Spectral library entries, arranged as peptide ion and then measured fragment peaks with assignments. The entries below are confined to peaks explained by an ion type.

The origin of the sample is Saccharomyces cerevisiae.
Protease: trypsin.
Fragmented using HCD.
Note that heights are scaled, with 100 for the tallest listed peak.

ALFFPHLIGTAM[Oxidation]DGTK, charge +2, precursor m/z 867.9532
110.072 | 18 "immonium H"
120.081 | 100 "immonium F"
129.103 | 12 "y1-H2O"
130.087 | 9 "y1-NH3"
147.114 | 21 "y1"
157.134 | 27 "a2"
185.129 | 44 "b2"
207.126 | 12 "int(PH-CO)"
235.120 | 58 "int(PH)"
248.161 | 10 "y2"
251.151 | 19 "int(HL)"
287.177 | 19 "y3-H2O"
305.184 | 23 "y3"
332.199 | 72 "b3"
348.208 | 10 "int(PHL)"
548.296 | 12 "y11-CH4SO^2"
580.299 | 13 "y11^2"
628.825 | 34 "y12^2"
732.356 | 31 "y8-CH4SO"
796.353 | 40 "y8"
798.477 | 13 "a7"
826.474 | 14 "b7"
835.959 | 17 "precursor-CH4SO^2"
845.443 | 36 "y9-CH4SO"
909.444 | 42 "y9"
1022.529 | 35 "y10"
1159.594 | 13 "y11"
1192.637 | 54 "y12-CH4SO"
1256.644 | 43 "y12"
Conf.: 99%

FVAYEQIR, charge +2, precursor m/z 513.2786
101.072 | 9 "immonium Q"
120.081 | 99 "immonium F"
136.076 | 22 "immonium Y"
158.094 | 7 "y1-NH3"
175.120 | 28 "y1"
219.150 | 61 "a2"
247.145 | 19 "b2"
271.178 | 9 "y2-NH3"
288.204 | 42 "y2"
318.184 | 4 "b3"
416.264 | 6 "y3"
545.306 | 8 "y4"
708.370 | 24 "y5"
779.407 | 100 "y6"
878.483 | 9 "y7"
Conf.: 99%